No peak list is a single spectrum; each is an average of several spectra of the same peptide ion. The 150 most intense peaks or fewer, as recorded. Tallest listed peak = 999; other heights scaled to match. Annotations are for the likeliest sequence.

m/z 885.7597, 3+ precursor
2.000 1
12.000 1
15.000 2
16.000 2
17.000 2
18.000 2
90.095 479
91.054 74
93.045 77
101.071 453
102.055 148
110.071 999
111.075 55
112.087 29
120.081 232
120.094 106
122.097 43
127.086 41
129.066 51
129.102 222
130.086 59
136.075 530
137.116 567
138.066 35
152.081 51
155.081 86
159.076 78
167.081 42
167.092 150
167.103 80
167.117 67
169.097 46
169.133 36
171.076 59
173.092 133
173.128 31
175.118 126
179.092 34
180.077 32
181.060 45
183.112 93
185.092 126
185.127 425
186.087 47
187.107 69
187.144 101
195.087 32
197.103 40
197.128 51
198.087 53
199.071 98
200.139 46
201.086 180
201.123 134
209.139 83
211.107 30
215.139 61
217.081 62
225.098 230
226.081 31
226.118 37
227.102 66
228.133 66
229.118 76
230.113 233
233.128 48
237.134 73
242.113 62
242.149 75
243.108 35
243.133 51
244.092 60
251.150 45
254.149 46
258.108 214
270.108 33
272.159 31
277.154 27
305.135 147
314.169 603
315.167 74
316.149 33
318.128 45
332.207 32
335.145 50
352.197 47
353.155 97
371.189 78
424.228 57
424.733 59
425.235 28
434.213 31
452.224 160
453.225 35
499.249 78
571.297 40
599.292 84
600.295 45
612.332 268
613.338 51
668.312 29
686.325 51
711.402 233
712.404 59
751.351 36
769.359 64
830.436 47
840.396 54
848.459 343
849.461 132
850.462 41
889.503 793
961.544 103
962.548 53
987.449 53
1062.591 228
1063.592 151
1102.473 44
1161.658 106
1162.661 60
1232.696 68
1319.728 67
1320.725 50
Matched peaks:
175.12 → y1 +R
225.10 → b2 +HS
353.16 → b3 +Q
452.22 → b4 +V
599.29 → b5 +F
686.33 → b6 +S
987.45 → b9 +TAE
1102.47 → b10 +D
335.15 → b3-H2O
434.21 → b4-H2O
668.31 → b6-H2O
769.36 → b7-H2O
840.40 → b8-H2O
197.10 → a2
424.23 → a4
571.30 → a5
254.15 → internal AVT-H2O
272.16 → internal AVT
315.17 → internal SQV
352.20 → internal TIH
101.07 → imm(Q)
102.06 → imm(E)
110.07 → imm(H)
112.09 → imm(R-NH3)
120.08 → imm(F)
111.08 → imm(H) 13C
425.24 → a4 13C
453.23 → b4 13C
600.30 → b5 13C
ID: HSQVFSTAEDN(deam)QSAVTIHVLQ(deam)GER
Confidence: 40%
Could also be: HSQVFSTAEDNQ(deam)SAVTIHVLQ(deam)GER - 25%; HSQVFSTAEDN(deam)Q(deam)SAVTIHVLQGER - 20%
Protein match: Chaperone protein DnaK (dnaK, P0A6Y8); Position in protein: 422-445

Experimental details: Sample: Escherichia coli. Peptide fragmentation: HCD.